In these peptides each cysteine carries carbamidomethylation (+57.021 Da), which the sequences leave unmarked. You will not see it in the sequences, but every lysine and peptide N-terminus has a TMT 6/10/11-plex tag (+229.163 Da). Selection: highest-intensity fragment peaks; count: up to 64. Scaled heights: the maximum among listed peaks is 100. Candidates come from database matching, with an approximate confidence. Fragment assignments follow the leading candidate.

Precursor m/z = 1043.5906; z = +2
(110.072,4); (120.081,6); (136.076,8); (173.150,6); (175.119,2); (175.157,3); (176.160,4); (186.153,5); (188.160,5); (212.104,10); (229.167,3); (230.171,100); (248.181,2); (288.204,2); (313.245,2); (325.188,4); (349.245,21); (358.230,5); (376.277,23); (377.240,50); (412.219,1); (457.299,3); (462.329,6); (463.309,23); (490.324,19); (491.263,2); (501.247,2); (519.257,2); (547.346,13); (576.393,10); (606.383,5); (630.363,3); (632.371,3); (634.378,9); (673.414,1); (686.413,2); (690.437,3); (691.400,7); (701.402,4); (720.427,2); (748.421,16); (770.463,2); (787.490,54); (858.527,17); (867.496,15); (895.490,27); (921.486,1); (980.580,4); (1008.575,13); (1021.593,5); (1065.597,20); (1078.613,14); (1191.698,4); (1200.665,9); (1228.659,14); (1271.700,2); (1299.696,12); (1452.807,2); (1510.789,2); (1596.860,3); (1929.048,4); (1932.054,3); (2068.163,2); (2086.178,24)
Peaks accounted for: 230.171 = intact tag | 787.490 = y5 | 377.240 = b1 | 895.490 = b7 | 2086.178 = precursor | 463.309 = y2 | 376.277 = y1 | 349.245 = a1 | 1065.597 = b9 | 490.324 = b2 | 858.527 = y6 | 748.421 = b6 | 867.496 = a7 | 1228.659 = b10 | 1078.613 = y8 | 1008.575 = b8 | 547.346 = b3 | 1299.696 = b11 | 212.104 = PN internal | 576.393 = y3 | 1200.665 = a10 | 634.378 = b4 | 136.076 = imm(Y) | 691.400 = b5 | 120.081 = imm(F) | 462.329 = a2 | 606.383 = a4 | 1021.593 = y7 | 325.188 = PNL internal | 1191.698 = y9 | 980.580 = a8 | 1596.860 = y14 | 690.437 = y4 | 1510.789 = b13 | 770.463 = y5-NH3 | 1452.807 = y12 | 1271.700 = a11 | 720.427 = a6 | 412.219 = PNLS internal | 673.414 = y4-NH3
Interpretation: FLGSGGFIGYAPNLSK
How sure: confident
Mods: only the fixed ones | Chemical formula: C93[13C]8H154N20[15N]2O25 | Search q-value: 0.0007 | Source protein: Procollagen-lysine,2-oxoglutarate 5-dioxygenase 1 (PLOD1, Q02809) | Measured neutral mass: 2085.167 Da

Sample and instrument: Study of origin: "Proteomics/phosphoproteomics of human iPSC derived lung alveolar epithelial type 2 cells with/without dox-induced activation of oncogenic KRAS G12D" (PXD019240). Derived from Homo sapiens. Experimental condition: strain: iPSC line with NKX2-1 GFP and SFTPC tdTomato reporters; material: iPSC-derived alveolar epithelial type 2 cells; genotype: doxycycline-inducible KRAS G12D in AAVS1; extract: whole proteome; tmt mix: doxycycline vs vehicle. Cleavage enzyme: trypsin. Spectra from Q Exactive HF-X. Fragment m/z values are singly charged equivalents where a charge could be assigned, and as recorded otherwise.